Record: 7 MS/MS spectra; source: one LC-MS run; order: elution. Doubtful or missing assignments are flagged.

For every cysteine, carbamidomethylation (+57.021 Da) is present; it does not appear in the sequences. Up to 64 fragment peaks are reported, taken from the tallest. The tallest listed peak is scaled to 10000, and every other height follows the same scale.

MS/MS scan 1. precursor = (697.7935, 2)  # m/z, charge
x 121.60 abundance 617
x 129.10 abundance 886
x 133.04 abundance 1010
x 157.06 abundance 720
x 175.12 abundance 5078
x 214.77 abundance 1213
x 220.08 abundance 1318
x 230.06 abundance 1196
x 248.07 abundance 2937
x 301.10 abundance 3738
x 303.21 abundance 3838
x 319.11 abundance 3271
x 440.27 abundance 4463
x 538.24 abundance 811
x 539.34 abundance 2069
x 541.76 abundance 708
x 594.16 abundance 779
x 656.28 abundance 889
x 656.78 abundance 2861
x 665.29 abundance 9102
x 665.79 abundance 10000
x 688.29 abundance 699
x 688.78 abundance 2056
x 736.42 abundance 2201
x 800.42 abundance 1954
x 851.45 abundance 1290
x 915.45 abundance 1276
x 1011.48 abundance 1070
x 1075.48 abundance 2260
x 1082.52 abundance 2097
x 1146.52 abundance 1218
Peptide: CSACDM(ox)NVHKR via the M+1 peak
Reliability: 99%
Runners-up: none in contention
Matched peaks:
x 121.60 abundance 617 annotation none
x 129.10 abundance 886 annotation none
x 133.04 abundance 1010 annotation a1
x 157.06 abundance 720 annotation none
x 175.12 abundance 5078 annotation y1
x 214.77 abundance 1213 annotation none
x 220.08 abundance 1318 annotation a2
x 230.06 abundance 1196 annotation b2-H2O
x 248.07 abundance 2937 annotation b2
x 301.10 abundance 3738 annotation b3-H2O
x 303.21 abundance 3838 annotation y2
x 319.11 abundance 3271 annotation b3
x 440.27 abundance 4463 annotation y3
x 538.24 abundance 811 annotation y8++
x 539.34 abundance 2069 annotation y4
x 541.76 abundance 708 annotation none
x 594.16 abundance 779 annotation b5
x 656.28 abundance 889 annotation none
x 656.78 abundance 2861 annotation none
x 665.29 abundance 9102 annotation prec-CH4SO++
x 665.79 abundance 10000 annotation prec-CH4SO++ M+1
x 688.29 abundance 699 annotation prec-H2O++
x 688.78 abundance 2056 annotation prec-NH3++
x 736.42 abundance 2201 annotation y6-CH4SO
x 800.42 abundance 1954 annotation y6
x 851.45 abundance 1290 annotation y7-CH4SO
x 915.45 abundance 1276 annotation y7
x 1011.48 abundance 1070 annotation y8-CH4SO
x 1075.48 abundance 2260 annotation y8
x 1082.52 abundance 2097 annotation y9-CH4SO
x 1146.52 abundance 1218 annotation y9

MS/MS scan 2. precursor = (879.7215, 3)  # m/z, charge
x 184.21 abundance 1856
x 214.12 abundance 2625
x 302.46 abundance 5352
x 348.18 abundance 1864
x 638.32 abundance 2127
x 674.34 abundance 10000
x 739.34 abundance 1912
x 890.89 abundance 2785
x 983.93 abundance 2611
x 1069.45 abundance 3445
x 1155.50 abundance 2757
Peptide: AAANGNGNGESSESGSNNSKEPTQSNK via the M+1 peak
Reliability: 65%
Runners-up: AAANGN(deam)GNGESSESGSNNSKEPTQSNK (10%); AAAN(deam)GNGNGESSESGSNNSKEPTQSNK (10%)
Matched peaks, assuming the first:
x 184.21 abundance 1856 annotation none
x 214.12 abundance 2625 annotation b3
x 302.46 abundance 5352 annotation none
x 348.18 abundance 1864 annotation y3
x 638.32 abundance 2127 annotation none
x 674.34 abundance 10000 annotation y6
x 739.34 abundance 1912 annotation y14++
x 890.89 abundance 2785 annotation y17++
x 983.93 abundance 2611 annotation y19++
x 1069.45 abundance 3445 annotation y21++
x 1155.50 abundance 2757 annotation none

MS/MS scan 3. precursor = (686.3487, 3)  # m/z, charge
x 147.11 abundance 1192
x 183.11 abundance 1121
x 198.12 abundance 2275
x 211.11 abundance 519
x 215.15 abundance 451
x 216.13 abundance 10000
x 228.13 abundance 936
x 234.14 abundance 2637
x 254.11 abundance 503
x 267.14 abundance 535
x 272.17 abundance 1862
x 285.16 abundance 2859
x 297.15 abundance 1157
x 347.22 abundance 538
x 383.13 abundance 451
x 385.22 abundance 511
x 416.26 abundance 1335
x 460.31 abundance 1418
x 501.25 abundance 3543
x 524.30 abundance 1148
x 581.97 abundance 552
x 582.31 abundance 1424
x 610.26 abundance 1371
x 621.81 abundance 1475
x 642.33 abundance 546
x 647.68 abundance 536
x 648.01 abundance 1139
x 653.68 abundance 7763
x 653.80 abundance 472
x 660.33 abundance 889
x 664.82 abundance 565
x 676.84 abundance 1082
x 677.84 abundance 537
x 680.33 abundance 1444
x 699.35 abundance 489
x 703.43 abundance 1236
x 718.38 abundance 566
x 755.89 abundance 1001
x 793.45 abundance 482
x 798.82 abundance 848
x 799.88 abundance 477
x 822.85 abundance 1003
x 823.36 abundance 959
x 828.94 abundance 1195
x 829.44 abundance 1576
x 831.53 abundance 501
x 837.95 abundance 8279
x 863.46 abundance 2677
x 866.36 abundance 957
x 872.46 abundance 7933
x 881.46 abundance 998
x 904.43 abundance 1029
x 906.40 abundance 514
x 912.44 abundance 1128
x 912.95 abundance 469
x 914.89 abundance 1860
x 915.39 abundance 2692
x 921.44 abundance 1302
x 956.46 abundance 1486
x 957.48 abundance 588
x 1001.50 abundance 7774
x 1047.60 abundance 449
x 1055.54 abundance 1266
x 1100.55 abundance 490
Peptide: SKQTSQPAQVPGESAQEKR via the M+1 peak
Reliability: 45%
Runners-up: SKQTSQPAQ(deam)VPGESAQEKR (20%)
Matched peaks, assuming the first:
x 147.11 abundance 1192 annotation none
x 183.11 abundance 1121 annotation none
x 198.12 abundance 2275 annotation b2-H2O
x 211.11 abundance 519 annotation none
x 215.15 abundance 451 annotation none
x 216.13 abundance 10000 annotation b2
x 228.13 abundance 936 annotation none
x 234.14 abundance 2637 annotation none
x 254.11 abundance 503 annotation none
x 267.14 abundance 535 annotation none
x 272.17 abundance 1862 annotation none
x 285.16 abundance 2859 annotation none
x 297.15 abundance 1157 annotation int. QPA
x 347.22 abundance 538 annotation none
x 383.13 abundance 451 annotation none
x 385.22 abundance 511 annotation none
x 416.26 abundance 1335 annotation none
x 460.31 abundance 1418 annotation none
x 501.25 abundance 3543 annotation y9++
x 524.30 abundance 1148 annotation none
x 581.97 abundance 552 annotation none
x 582.31 abundance 1424 annotation none
x 610.26 abundance 1371 annotation none
x 621.81 abundance 1475 annotation none
x 642.33 abundance 546 annotation b6-H2O
x 647.68 abundance 536 annotation none
x 648.01 abundance 1139 annotation none
x 653.68 abundance 7763 annotation none
x 653.80 abundance 472 annotation none
x 660.33 abundance 889 annotation b6
x 664.82 abundance 565 annotation none
x 676.84 abundance 1082 annotation none
x 677.84 abundance 537 annotation none
x 680.33 abundance 1444 annotation prec-NH3+++
x 699.35 abundance 489 annotation none
x 703.43 abundance 1236 annotation none
x 718.38 abundance 566 annotation y6
x 755.89 abundance 1001 annotation none
x 793.45 abundance 482 annotation none
x 798.82 abundance 848 annotation none
x 799.88 abundance 477 annotation none
x 822.85 abundance 1003 annotation none
x 823.36 abundance 959 annotation none
x 828.94 abundance 1195 annotation none
x 829.44 abundance 1576 annotation none
x 831.53 abundance 501 annotation none
x 837.95 abundance 8279 annotation none
x 863.46 abundance 2677 annotation none
x 866.36 abundance 957 annotation none
x 872.46 abundance 7933 annotation none
x 881.46 abundance 998 annotation none
x 904.43 abundance 1029 annotation y8
x 906.40 abundance 514 annotation none
x 912.44 abundance 1128 annotation y17-NH3++
x 912.95 abundance 469 annotation none
x 914.89 abundance 1860 annotation none
x 915.39 abundance 2692 annotation none
x 921.44 abundance 1302 annotation none
x 956.46 abundance 1486 annotation b9
x 957.48 abundance 588 annotation none
x 1001.50 abundance 7774 annotation y9
x 1047.60 abundance 449 annotation none
x 1055.54 abundance 1266 annotation b10
x 1100.55 abundance 490 annotation y10

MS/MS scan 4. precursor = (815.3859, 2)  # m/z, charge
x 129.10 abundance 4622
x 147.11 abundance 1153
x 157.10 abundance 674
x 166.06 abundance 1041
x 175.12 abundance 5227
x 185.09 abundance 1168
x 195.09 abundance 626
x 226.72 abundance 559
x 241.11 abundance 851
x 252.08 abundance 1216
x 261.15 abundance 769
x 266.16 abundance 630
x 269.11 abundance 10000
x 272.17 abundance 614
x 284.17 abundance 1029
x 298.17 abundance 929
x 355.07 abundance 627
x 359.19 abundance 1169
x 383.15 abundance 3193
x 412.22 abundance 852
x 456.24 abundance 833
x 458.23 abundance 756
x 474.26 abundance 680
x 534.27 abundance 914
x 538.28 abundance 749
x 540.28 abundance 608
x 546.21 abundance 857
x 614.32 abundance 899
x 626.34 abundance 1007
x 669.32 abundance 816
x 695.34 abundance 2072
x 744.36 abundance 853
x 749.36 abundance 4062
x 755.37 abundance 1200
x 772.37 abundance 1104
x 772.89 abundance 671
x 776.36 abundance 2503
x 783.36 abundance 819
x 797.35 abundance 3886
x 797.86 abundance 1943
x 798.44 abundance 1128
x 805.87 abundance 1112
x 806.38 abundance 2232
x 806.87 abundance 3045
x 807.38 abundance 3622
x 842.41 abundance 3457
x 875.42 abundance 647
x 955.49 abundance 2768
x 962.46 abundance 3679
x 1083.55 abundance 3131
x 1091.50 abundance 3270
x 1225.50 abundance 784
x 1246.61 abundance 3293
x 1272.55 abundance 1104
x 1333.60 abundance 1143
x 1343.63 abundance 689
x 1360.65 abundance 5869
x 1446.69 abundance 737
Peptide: MHNYQLSESNHLR via the M+1 peak
Reliability: 99%
Runners-up: none in contention
Matched peaks:
x 129.10 abundance 4622 annotation none
x 147.11 abundance 1153 annotation none
x 157.10 abundance 674 annotation none
x 166.06 abundance 1041 annotation none
x 175.12 abundance 5227 annotation y1
x 185.09 abundance 1168 annotation none
x 195.09 abundance 626 annotation none
x 226.72 abundance 559 annotation none
x 241.11 abundance 851 annotation a2
x 252.08 abundance 1216 annotation none
x 261.15 abundance 769 annotation none
x 266.16 abundance 630 annotation none
x 269.11 abundance 10000 annotation b2
x 272.17 abundance 614 annotation none
x 284.17 abundance 1029 annotation none
x 298.17 abundance 929 annotation none
x 355.07 abundance 627 annotation none
x 359.19 abundance 1169 annotation none
x 383.15 abundance 3193 annotation b3
x 412.22 abundance 852 annotation none
x 456.24 abundance 833 annotation none
x 458.23 abundance 756 annotation none
x 474.26 abundance 680 annotation none
x 534.27 abundance 914 annotation none
x 538.28 abundance 749 annotation none
x 540.28 abundance 608 annotation none
x 546.21 abundance 857 annotation b4
x 614.32 abundance 899 annotation none
x 626.34 abundance 1007 annotation y5
x 669.32 abundance 816 annotation none
x 695.34 abundance 2072 annotation none
x 744.36 abundance 853 annotation none
x 749.36 abundance 4062 annotation y12++
x 755.37 abundance 1200 annotation y6
x 772.37 abundance 1104 annotation none
x 772.89 abundance 671 annotation none
x 776.36 abundance 2503 annotation none
x 783.36 abundance 819 annotation none
x 797.35 abundance 3886 annotation none
x 797.86 abundance 1943 annotation none
x 798.44 abundance 1128 annotation none
x 805.87 abundance 1112 annotation prec-H2O++
x 806.38 abundance 2232 annotation prec-NH3++
x 806.87 abundance 3045 annotation none
x 807.38 abundance 3622 annotation none
x 842.41 abundance 3457 annotation y7
x 875.42 abundance 647 annotation none
x 955.49 abundance 2768 annotation y8
x 962.46 abundance 3679 annotation none
x 1083.55 abundance 3131 annotation y9
x 1091.50 abundance 3270 annotation none
x 1225.50 abundance 784 annotation none
x 1246.61 abundance 3293 annotation y10
x 1272.55 abundance 1104 annotation none
x 1333.60 abundance 1143 annotation none
x 1343.63 abundance 689 annotation y11-NH3
x 1360.65 abundance 5869 annotation y11
x 1446.69 abundance 737 annotation none

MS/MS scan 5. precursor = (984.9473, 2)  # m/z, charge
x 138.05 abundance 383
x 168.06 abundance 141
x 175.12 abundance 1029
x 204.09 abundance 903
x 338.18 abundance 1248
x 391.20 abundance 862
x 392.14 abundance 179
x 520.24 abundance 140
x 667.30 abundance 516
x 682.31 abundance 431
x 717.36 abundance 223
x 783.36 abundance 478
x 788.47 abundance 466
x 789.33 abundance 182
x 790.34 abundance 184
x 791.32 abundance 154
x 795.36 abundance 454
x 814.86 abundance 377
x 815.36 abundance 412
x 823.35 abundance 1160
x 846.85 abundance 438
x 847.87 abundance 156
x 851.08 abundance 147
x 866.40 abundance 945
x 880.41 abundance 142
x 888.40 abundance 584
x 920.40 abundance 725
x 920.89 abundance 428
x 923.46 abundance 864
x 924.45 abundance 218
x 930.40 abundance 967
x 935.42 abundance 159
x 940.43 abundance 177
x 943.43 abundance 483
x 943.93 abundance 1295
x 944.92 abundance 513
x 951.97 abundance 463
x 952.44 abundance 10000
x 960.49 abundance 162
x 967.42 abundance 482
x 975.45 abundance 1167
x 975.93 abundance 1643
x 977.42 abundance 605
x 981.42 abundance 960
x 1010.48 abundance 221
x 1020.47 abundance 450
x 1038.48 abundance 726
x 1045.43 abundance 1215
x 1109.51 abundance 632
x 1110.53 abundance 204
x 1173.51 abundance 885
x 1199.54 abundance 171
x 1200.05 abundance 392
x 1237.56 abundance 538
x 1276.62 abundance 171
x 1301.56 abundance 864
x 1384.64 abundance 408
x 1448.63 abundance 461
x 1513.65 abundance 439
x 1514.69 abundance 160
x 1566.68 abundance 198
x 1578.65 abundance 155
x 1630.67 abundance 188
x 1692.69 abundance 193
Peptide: KFDEFQKDM(ox)TSQEYR via the M+1 peak
Reliability: 99%
Runners-up: none in contention
Matched peaks:
x 138.05 abundance 383 annotation none
x 168.06 abundance 141 annotation none
x 175.12 abundance 1029 annotation y1
x 204.09 abundance 903 annotation none
x 338.18 abundance 1248 annotation y2
x 391.20 abundance 862 annotation b3
x 392.14 abundance 179 annotation int. FDE
x 520.24 abundance 140 annotation b4
x 667.30 abundance 516 annotation b5
x 682.31 abundance 431 annotation y5
x 717.36 abundance 223 annotation none
x 783.36 abundance 478 annotation y6
x 788.47 abundance 466 annotation none
x 789.33 abundance 182 annotation y12++
x 790.34 abundance 184 annotation none
x 791.32 abundance 154 annotation none
x 795.36 abundance 454 annotation b6
x 814.86 abundance 377 annotation y13-CH4SO++
x 815.36 abundance 412 annotation y13-CH4SO++ M+1
x 823.35 abundance 1160 annotation none
x 846.85 abundance 438 annotation y13++
x 847.87 abundance 156 annotation none
x 851.08 abundance 147 annotation none
x 866.40 abundance 945 annotation none
x 880.41 abundance 142 annotation none
x 888.40 abundance 584 annotation none
x 920.40 abundance 725 annotation y14++
x 920.89 abundance 428 annotation none
x 923.46 abundance 864 annotation b7
x 924.45 abundance 218 annotation none
x 930.40 abundance 967 annotation y7
x 935.42 abundance 159 annotation none
x 940.43 abundance 177 annotation none
x 943.43 abundance 483 annotation none
x 943.93 abundance 1295 annotation none
x 944.92 abundance 513 annotation none
x 951.97 abundance 463 annotation none
x 952.44 abundance 10000 annotation prec-CH4SO++
x 960.49 abundance 162 annotation none
x 967.42 abundance 482 annotation none
x 975.45 abundance 1167 annotation prec-H2O++
x 975.93 abundance 1643 annotation prec-NH3++
x 977.42 abundance 605 annotation none
x 981.42 abundance 960 annotation y8-CH4SO
x 1010.48 abundance 221 annotation none
x 1020.47 abundance 450 annotation b8-H2O
x 1038.48 abundance 726 annotation b8
x 1045.43 abundance 1215 annotation y8
x 1109.51 abundance 632 annotation y9-CH4SO
x 1110.53 abundance 204 annotation none
x 1173.51 abundance 885 annotation y9
x 1199.54 abundance 171 annotation none
x 1200.05 abundance 392 annotation none
x 1237.56 abundance 538 annotation y10-CH4SO
x 1276.62 abundance 171 annotation none
x 1301.56 abundance 864 annotation y10
x 1384.64 abundance 408 annotation y11-CH4SO
x 1448.63 abundance 461 annotation y11
x 1513.65 abundance 439 annotation none
x 1514.69 abundance 160 annotation none
x 1566.68 abundance 198 annotation none
x 1578.65 abundance 155 annotation none
x 1630.67 abundance 188 annotation b13
x 1692.69 abundance 193 annotation y13

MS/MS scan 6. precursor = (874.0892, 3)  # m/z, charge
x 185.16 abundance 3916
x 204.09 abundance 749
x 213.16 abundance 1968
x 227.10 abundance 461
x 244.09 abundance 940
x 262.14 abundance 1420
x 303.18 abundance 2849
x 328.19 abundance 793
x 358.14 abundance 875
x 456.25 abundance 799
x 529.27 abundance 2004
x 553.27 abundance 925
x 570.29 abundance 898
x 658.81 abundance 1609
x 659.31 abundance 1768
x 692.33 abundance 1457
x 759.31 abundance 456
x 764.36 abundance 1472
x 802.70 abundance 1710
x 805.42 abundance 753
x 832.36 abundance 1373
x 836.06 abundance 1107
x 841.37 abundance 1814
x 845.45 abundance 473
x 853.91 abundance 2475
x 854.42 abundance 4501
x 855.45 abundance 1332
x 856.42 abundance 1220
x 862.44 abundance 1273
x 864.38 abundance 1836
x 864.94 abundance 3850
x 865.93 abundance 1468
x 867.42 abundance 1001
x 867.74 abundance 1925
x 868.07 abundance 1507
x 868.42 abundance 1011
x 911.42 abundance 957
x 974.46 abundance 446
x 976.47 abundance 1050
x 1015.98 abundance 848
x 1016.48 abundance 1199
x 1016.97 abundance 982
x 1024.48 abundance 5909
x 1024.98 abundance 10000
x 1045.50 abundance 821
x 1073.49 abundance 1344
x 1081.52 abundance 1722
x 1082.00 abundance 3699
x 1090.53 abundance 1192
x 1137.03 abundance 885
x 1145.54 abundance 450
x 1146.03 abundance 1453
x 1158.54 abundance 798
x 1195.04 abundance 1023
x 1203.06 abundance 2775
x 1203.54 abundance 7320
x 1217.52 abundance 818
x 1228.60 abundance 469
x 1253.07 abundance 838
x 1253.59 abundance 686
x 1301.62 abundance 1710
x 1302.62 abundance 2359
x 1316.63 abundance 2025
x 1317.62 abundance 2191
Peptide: IVDQNPEDRPHPENNGLYPEQR via the M+3 peak
Reliability: 90%
Runners-up: none in contention
Matched peaks:
x 185.16 abundance 3916 annotation a2
x 204.09 abundance 749 annotation none
x 213.16 abundance 1968 annotation b2
x 227.10 abundance 461 annotation int. PE
x 244.09 abundance 940 annotation int. DQ
x 262.14 abundance 1420 annotation none
x 303.18 abundance 2849 annotation y2
x 328.19 abundance 793 annotation b3
x 358.14 abundance 875 annotation int. DQN
x 456.25 abundance 799 annotation b4
x 529.27 abundance 2004 annotation y4
x 553.27 abundance 925 annotation b5-NH3
x 570.29 abundance 898 annotation b5
x 658.81 abundance 1609 annotation y11++
x 659.31 abundance 1768 annotation y11++ M+1
x 692.33 abundance 1457 annotation y5
x 759.31 abundance 456 annotation none
x 764.36 abundance 1472 annotation b13++
x 802.70 abundance 1710 annotation none
x 805.42 abundance 753 annotation y6
x 832.36 abundance 1373 annotation none
x 836.06 abundance 1107 annotation none
x 841.37 abundance 1814 annotation none
x 845.45 abundance 473 annotation none
x 853.91 abundance 2475 annotation y14++
x 854.42 abundance 4501 annotation none
x 855.45 abundance 1332 annotation none
x 856.42 abundance 1220 annotation none
x 862.44 abundance 1273 annotation y7
x 864.38 abundance 1836 annotation none
x 864.94 abundance 3850 annotation none
x 865.93 abundance 1468 annotation none
x 867.42 abundance 1001 annotation prec-NH3+++
x 867.74 abundance 1925 annotation prec-NH3+++ M+1
x 868.07 abundance 1507 annotation none
x 868.42 abundance 1011 annotation none
x 911.42 abundance 957 annotation b8
x 974.46 abundance 446 annotation none
x 976.47 abundance 1050 annotation y8
x 1015.98 abundance 848 annotation y17-NH3++
x 1016.48 abundance 1199 annotation y17-NH3++ M+1
x 1016.97 abundance 982 annotation none
x 1024.48 abundance 5909 annotation y17++
x 1024.98 abundance 10000 annotation y17++ M+1
x 1045.50 abundance 821 annotation none
x 1073.49 abundance 1344 annotation y9-NH3
x 1081.52 abundance 1722 annotation y18++
x 1082.00 abundance 3699 annotation none
x 1090.53 abundance 1192 annotation y9
x 1137.03 abundance 885 annotation y19-NH3++
x 1145.54 abundance 450 annotation y19++
x 1146.03 abundance 1453 annotation y19++ M+1
x 1158.54 abundance 798 annotation none
x 1195.04 abundance 1023 annotation none
x 1203.06 abundance 2775 annotation y20++
x 1203.54 abundance 7320 annotation none
x 1217.52 abundance 818 annotation none
x 1228.60 abundance 469 annotation none
x 1253.07 abundance 838 annotation none
x 1253.59 abundance 686 annotation none
x 1301.62 abundance 1710 annotation b11
x 1302.62 abundance 2359 annotation b11 M+1
x 1316.63 abundance 2025 annotation y11
x 1317.62 abundance 2191 annotation y11 M+1

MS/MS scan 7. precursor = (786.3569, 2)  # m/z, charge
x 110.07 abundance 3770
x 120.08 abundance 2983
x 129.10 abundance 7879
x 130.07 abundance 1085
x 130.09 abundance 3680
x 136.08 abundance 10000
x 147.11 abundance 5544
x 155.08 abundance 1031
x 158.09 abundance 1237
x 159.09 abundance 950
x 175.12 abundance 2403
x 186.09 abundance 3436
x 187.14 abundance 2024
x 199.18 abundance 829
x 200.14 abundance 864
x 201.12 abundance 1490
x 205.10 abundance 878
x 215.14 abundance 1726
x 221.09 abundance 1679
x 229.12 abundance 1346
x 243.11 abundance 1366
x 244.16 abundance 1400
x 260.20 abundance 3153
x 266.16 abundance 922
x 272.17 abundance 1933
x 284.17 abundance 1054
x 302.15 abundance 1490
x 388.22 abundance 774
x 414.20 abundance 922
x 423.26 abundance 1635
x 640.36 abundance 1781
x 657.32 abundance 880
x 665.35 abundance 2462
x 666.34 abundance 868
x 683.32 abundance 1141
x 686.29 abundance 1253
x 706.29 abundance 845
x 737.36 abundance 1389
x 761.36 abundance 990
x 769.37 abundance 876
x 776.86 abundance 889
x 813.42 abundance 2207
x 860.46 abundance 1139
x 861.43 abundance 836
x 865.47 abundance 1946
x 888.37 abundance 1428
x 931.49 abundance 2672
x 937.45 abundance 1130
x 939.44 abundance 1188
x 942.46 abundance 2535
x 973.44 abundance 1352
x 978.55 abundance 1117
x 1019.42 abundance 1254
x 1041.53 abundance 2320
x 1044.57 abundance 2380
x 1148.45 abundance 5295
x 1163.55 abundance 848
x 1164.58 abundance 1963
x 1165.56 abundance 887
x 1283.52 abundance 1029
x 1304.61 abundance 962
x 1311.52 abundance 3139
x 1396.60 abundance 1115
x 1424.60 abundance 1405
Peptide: GMPREDAMMEYLK via the M+1 peak
Reliability: 99%
Runners-up: none in contention
Matched peaks:
x 110.07 abundance 3770 annotation none
x 120.08 abundance 2983 annotation none
x 129.10 abundance 7879 annotation y1-H2O
x 130.07 abundance 1085 annotation none
x 130.09 abundance 3680 annotation y1-NH3
x 136.08 abundance 10000 annotation imm. Y
x 147.11 abundance 5544 annotation y1
x 155.08 abundance 1031 annotation none
x 158.09 abundance 1237 annotation none
x 159.09 abundance 950 annotation none
x 175.12 abundance 2403 annotation none
x 186.09 abundance 3436 annotation none
x 187.14 abundance 2024 annotation none
x 199.18 abundance 829 annotation none
x 200.14 abundance 864 annotation none
x 201.12 abundance 1490 annotation none
x 205.10 abundance 878 annotation none
x 215.14 abundance 1726 annotation none
x 221.09 abundance 1679 annotation none
x 229.12 abundance 1346 annotation none
x 243.11 abundance 1366 annotation none
x 244.16 abundance 1400 annotation none
x 260.20 abundance 3153 annotation y2
x 266.16 abundance 922 annotation none
x 272.17 abundance 1933 annotation none
x 284.17 abundance 1054 annotation none
x 302.15 abundance 1490 annotation none
x 388.22 abundance 774 annotation none
x 414.20 abundance 922 annotation none
x 423.26 abundance 1635 annotation y3
x 640.36 abundance 1781 annotation none
x 657.32 abundance 880 annotation none
x 665.35 abundance 2462 annotation none
x 666.34 abundance 868 annotation none
x 683.32 abundance 1141 annotation none
x 686.29 abundance 1253 annotation b6
x 706.29 abundance 845 annotation none
x 737.36 abundance 1389 annotation none
x 761.36 abundance 990 annotation none
x 769.37 abundance 876 annotation none
x 776.86 abundance 889 annotation none
x 813.42 abundance 2207 annotation none
x 860.46 abundance 1139 annotation none
x 861.43 abundance 836 annotation none
x 865.47 abundance 1946 annotation none
x 888.37 abundance 1428 annotation b8
x 931.49 abundance 2672 annotation none
x 937.45 abundance 1130 annotation none
x 939.44 abundance 1188 annotation none
x 942.46 abundance 2535 annotation none
x 973.44 abundance 1352 annotation none
x 978.55 abundance 1117 annotation none
x 1019.42 abundance 1254 annotation b9
x 1041.53 abundance 2320 annotation none
x 1044.57 abundance 2380 annotation none
x 1148.45 abundance 5295 annotation b10
x 1163.55 abundance 848 annotation none
x 1164.58 abundance 1963 annotation none
x 1165.56 abundance 887 annotation none
x 1283.52 abundance 1029 annotation a11
x 1304.61 abundance 962 annotation none
x 1311.52 abundance 3139 annotation b11
x 1396.60 abundance 1115 annotation a12
x 1424.60 abundance 1405 annotation b12

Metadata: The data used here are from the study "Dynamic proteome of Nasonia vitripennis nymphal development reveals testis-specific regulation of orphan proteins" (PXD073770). The sample material stems from Nasonia vitripennis. Protein cleavage by trypsin. The instrument in this experiment was Q Exactive HF.